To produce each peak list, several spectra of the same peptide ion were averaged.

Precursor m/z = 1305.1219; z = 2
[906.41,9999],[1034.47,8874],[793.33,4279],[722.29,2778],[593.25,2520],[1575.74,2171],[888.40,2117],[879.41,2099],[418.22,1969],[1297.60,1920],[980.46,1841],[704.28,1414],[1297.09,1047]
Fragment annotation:
418.22: y4
879.41: y8
980.46: y9
1575.74: y16
593.25: b6
722.29: b7
793.33: b8
906.41: b9
1034.47: b10
704.28: b7-H2O
888.40: b9-H2O
Interpretation: DGGTYVEAIQPGAAADLTGQFEVGDK (good, 90%)
Mods: none
Chemical formula: C113H173N29O42
Bond coverage: 8 of 25

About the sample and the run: Organism of origin: Zea mays. Fragmentation was carried out by CID.